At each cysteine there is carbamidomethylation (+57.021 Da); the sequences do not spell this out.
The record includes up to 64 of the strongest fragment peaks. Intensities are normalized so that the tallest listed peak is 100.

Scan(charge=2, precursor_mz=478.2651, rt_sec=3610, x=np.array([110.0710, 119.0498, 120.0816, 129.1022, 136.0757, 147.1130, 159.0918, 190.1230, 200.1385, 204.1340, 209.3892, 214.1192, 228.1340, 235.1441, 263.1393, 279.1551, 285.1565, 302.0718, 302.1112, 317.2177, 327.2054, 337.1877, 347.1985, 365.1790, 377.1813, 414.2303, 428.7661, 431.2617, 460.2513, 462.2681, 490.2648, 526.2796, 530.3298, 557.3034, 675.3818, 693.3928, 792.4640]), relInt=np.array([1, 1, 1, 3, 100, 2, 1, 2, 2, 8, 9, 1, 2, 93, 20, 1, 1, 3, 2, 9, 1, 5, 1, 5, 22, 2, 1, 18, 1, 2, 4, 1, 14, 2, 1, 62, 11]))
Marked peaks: 129.1022 is y1-H2O | 136.0757 is imm. Y | 147.1130 is y1 | 200.1385 is internal NL-CO | 204.1340 is y2 | 214.1192 is internal VN | 228.1340 is internal NL | 235.1441 is a2 | 263.1393 is b2 | 285.1565 is internal NLG | 317.2177 is y3 | 327.2054 is internal VNL | 347.1985 is y6^2 | 377.1813 is internal YVN | 414.2303 is y4-NH3 | 431.2617 is y4 | 490.2648 is internal YVNL | 530.3298 is y5 | 693.3928 is y6 | 792.4640 is y7
Top candidate: YVYVNLGK
Confidence: 99%
PTMs: none
Formula: C46H70N10O12
Matched intensity: 90%
Precursor neutral mass: 954.516 Da

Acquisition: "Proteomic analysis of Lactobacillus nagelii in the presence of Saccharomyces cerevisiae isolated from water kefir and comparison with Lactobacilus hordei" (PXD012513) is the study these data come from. Sample details: organism: Liquorilactobacillus hordei; strain: TMW 1.1822; material: whole culture cells; treatment: none (single culture); time: 10 hour; medium: water kefir medium. The digesting enzyme was trypsin. Spectra from Q Exactive HF, fragmentation method HCD.